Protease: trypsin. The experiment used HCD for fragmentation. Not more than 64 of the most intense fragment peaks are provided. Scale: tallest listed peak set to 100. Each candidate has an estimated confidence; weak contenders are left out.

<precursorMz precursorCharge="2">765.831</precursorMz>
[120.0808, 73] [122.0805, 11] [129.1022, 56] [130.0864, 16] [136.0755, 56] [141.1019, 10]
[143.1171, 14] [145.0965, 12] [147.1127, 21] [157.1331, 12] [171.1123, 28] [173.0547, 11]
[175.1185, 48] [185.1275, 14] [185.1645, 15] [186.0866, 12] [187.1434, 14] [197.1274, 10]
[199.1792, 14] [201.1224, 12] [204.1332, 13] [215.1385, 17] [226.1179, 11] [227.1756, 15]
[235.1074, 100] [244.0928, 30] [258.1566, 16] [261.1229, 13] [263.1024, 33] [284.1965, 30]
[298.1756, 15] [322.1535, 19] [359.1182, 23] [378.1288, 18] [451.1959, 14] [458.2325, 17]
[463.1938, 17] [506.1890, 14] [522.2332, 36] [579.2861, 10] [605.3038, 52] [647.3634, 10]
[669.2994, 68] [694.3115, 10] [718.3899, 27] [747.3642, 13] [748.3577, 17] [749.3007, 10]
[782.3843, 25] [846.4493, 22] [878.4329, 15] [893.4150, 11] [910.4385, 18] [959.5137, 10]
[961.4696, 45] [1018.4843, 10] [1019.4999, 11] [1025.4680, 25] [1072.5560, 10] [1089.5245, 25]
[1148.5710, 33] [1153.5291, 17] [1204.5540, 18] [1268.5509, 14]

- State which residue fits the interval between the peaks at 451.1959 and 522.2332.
  With a residue mass of 71.0371, alanine (A) matches the gap of 71.0373.

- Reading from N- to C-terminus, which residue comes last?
  R (arginine).

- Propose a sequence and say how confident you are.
  DFDGADQIFAEM[Oxidation]R
ID confidence: almost certain
Lower-ranked matches: nothing close

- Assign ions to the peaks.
  120.0808 F immonium | 175.1185 y1 | 235.1074 a2 | 244.0928 int(DGA) | 258.1566 y2-CH4SO | 263.1024 b2 | 322.1535 y2 | 359.1182 int(DGAD) | 378.1288 b3 | 451.1959 y3 | 458.2325 y4-CH4SO | 506.1890 b5 | 522.2332 y4 | 605.3038 y5-CH4SO | 669.2994 y5 | 718.3899 y6-CH4SO | 782.3843 y6 | 846.4493 y7-CH4SO | 893.4150 y7-NH3 | 910.4385 y7 | 961.4696 y8-CH4SO | 1025.4680 y8 | 1089.5245 y10-CH4SO | 1153.5291 y10 | 1204.5540 y11-CH4SO | 1268.5509 y11

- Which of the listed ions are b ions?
  b2, b3 and b5.

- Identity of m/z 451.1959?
  mz=451.1959; ion=y3; description=the last 3 residues (EMR), charge 1+